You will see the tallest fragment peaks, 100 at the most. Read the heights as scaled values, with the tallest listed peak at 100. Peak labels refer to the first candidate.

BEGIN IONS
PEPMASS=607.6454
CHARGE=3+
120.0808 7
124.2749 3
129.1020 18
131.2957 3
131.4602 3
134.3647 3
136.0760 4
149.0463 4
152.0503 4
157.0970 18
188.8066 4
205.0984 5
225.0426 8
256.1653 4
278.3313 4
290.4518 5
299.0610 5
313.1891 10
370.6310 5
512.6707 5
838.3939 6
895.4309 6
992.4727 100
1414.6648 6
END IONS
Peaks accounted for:
mz,ion
120.0808,imm(F)
129.1020,a1+
157.0970,b1+
205.0984,int GF
256.1653,b2+
313.1891,b3+
838.3939,y7+
895.4309,y8+
992.4727,y9+
What it could be:
* (carb)-LVGFLQQPGPNSPHMR - toss-up, 40%
Observed mass: 1819.914 Da

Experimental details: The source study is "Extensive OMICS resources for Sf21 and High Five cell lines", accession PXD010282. The study's record names Spodoptera frugiperda and Trichoplusia ni. Experimental condition: strain: High Five; material: cells; extract: tryptic peptides, high pH reversed-phase prefractionated; method: MaxQuant Andromeda peak list, HCD FTMS. Digestion of the proteins employed trypsin. Note that fragments of known charge are reported as if singly charged.